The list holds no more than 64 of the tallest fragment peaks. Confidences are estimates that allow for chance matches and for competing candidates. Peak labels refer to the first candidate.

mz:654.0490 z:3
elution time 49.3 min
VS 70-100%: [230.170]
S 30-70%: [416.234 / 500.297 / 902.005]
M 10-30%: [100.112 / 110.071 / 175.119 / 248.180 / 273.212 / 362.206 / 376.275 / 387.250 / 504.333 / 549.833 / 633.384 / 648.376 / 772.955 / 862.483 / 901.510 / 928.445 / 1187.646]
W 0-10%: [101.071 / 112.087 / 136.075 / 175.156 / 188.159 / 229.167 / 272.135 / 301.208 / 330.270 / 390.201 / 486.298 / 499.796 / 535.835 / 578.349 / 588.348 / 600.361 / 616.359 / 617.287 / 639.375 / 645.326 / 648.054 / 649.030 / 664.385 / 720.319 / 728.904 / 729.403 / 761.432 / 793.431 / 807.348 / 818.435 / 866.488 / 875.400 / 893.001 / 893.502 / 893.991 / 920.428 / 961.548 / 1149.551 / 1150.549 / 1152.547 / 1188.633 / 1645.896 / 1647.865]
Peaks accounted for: y1 (376.275), y2 (504.333), y3 (633.384), y4 (761.432), y5 (862.483), y6 (961.548), y8 (1187.646), y9²⁺ (772.955), b1 (301.208), b2 (416.234), b3²⁺ (387.250), b5²⁺ (500.297), b6²⁺ (549.833), b7²⁺ (600.361), b8²⁺ (664.385), b9²⁺ (728.904), y3-NH3 (616.359), a1 (273.212), precursor-H2O³⁺ (648.054), precursor-NH3³⁺ (648.376), immonium Q (101.071), whole tag (230.170), b9²⁺ 13C (729.403)
Sequence: [TMT6plex]-ADK[TMT6plex]PEVTQEQK[TMT6plex]
Confidence: 99%
Calculated mass: 1959.1245 Da; Precursor mass error: +0.3 ppm; Measured neutral mass: 1959.125 Da

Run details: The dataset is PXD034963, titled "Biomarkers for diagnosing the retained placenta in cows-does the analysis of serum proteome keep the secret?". Species: Bos taurus. The study asked whether the serum proteome of dairy cows reveals biomarkers of retained placenta. Serum collected 12-24 h after calving from 9 cows with retained placenta and 6 with physiologic puerperium was compared by TMT-labelled LC-MS/MS, with each run holding five samples plus a pooled internal standard. Enzymatic digestion was performed using trypsin. Measurements were performed with Q Exactive as the instrument.